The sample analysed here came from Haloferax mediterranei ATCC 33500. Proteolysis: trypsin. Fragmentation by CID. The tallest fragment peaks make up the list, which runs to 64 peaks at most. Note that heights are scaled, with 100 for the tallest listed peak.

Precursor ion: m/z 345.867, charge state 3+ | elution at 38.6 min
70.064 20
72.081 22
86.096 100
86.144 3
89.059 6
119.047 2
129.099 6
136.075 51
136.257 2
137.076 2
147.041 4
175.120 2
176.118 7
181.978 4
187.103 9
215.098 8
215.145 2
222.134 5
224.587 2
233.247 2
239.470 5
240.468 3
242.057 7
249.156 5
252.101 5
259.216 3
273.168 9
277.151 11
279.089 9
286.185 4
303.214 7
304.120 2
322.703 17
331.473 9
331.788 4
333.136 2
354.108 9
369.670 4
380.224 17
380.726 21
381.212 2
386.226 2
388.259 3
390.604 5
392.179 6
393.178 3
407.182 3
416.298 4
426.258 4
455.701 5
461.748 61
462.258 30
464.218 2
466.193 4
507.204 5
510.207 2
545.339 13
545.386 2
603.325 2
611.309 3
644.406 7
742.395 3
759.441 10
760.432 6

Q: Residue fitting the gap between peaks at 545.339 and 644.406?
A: The step is 99.067; valine (V) has residue mass 99.068 and matches it.

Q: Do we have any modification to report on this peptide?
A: None to report.

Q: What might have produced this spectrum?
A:
1. LYDVELKR (very strong)

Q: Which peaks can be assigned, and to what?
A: 86.096: L/I immonium | 461.748: y7++ | 136.075: Y immonium | 72.081: V immonium | 380.224: y6++ | 322.703: y5++ | 545.339: y4+ | 277.151: b2+ | 759.441: y6+ | 303.214: y2+ | 644.406: y5+ | 392.179: b3+ | 249.156: a2+ | 507.204: int YDVE | 416.298: y3+ | 286.185: y2-NH3+ | 137.076: Y immonium isotope | 175.120: y1+

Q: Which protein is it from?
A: Iron transporter (C439_18213, M0IN56), residues 209 to 216 (shared; other genes: 1).

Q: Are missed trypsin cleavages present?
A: 1; cleavage was missed after K7.

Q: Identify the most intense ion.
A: Ion L/I immonium is the peak at m/z 86.096: the immonium ion of leucine or isoleucine.

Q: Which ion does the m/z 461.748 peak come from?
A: Identity of m/z 461.748: y7++ - the last 7 residues (YDVELKR), charge 2+.